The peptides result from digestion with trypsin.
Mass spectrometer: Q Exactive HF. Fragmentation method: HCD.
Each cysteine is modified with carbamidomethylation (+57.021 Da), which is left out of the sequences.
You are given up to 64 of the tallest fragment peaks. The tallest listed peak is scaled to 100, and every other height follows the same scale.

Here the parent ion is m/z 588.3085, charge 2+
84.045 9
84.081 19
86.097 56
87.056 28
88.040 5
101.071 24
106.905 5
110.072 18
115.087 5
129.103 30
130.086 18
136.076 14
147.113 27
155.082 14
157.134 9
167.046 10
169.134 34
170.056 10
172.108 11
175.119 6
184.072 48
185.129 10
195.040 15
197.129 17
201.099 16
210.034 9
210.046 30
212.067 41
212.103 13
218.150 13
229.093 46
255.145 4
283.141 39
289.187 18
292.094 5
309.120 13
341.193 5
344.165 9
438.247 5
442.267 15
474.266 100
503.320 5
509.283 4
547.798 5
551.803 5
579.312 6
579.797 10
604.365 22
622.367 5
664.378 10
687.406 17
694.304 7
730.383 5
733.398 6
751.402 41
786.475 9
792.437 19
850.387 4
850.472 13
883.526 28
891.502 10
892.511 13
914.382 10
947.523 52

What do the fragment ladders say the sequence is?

The precursor appears at m/z 588.3085 with charge 2+; its neutral mass is 1174.602 Da.

y series | from C-terminus | start H2O + H+ (19.018):
y1 147.113: +128.095 = K
y2 218.150: +71.037 = A
y3 289.187: +71.037 = A
y5 503.320: +214.133 = perhaps L/I + T (order unknown)
y6 604.365: +101.045 = T
y7 751.402: +147.037 = M(+15.99)
y8 850.472: +99.070 = V
y9 947.523: +97.051 = P
MH+ minus the last y ion: 228.09 = perhaps M + P, or N + N (order unknown)

Together the steps give <228.09>PVM[Oxidation]T<214.133>AAK, with each open stretch written as its mass.

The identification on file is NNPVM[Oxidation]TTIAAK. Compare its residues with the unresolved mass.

Gap 228.09 -> NN (228.086)
Gap 214.133 -> TI (214.132)
Whole peptide: calculated 1174.602 Da, measured 1174.602.

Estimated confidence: firm
What each peak is: 84.08 immonium K-NH3 | 86.10 immonium L/I | 87.06 a1 | 129.10 y1-H2O | 130.09 y1-NH3 | 147.11 y1 | 157.13 internal-IA-CO | 169.13 internal-PV-CO | 185.13 internal-IA | 197.13 internal-PV | 201.10 a2 | 212.07 b2-NH3 | 212.10 internal-NP | 218.15 y2 | 229.09 b2 | 289.19 y3 | 309.12 b3-NH3 | 344.17 internal-PVM[Oxidation] | 442.27 y9-CH4SO++ | 474.27 y9++ | 503.32 y5 | 579.80 precursor-NH3++ | 604.37 y6 | 687.41 y7-CH4SO | 733.40 y7-H2O | 751.40 y7 | 786.48 y8-CH4SO | 850.47 y8 | 883.53 y9-CH4SO | 947.52 y9
Probable second peptide in the scan: RFM[Oxidation]NEYGVQLAPHGK [z=3] - 341.19 y3 | 438.25 y4 | 509.28 y5 | 622.37 y6 | 914.38 b7